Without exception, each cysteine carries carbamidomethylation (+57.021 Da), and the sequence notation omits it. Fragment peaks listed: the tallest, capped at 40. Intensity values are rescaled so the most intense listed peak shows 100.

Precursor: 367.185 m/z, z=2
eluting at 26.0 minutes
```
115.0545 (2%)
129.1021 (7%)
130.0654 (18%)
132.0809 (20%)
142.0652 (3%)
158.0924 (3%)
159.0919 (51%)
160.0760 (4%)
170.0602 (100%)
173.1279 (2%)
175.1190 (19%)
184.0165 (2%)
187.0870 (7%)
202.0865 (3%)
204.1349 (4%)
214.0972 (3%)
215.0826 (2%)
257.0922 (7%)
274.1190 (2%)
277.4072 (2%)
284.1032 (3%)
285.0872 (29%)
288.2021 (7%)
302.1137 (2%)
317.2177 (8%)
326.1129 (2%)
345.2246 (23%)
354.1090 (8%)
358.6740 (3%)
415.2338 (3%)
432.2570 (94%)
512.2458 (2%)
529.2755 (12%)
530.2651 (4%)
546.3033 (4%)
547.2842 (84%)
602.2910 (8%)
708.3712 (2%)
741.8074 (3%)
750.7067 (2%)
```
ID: WN[+0.9840]SGLR
Confidence: 0.99
Mods: deamidation on N2; Neutral mass: 732.355 Da
Ion assignments: 175.1190 is y1 +R, 288.2021 is y2 +L, 345.2246 is y3 +G, 432.2570 is y4 +S, 547.2842 is y5 +N[+0.9840], 302.1137 is b2 +WN[+0.9840], 158.0924 is y1-17, 415.2338 is y4-17, 529.2755 is y5-18, 284.1032 is b2-18, 285.0872 is b2-17, 274.1190 is a2, 358.6740 is p-17(2+), 159.0919 is imm W

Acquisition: The sample derives from Homo sapiens. The digest was prepared with trypsin. Fragmentation type: HCD.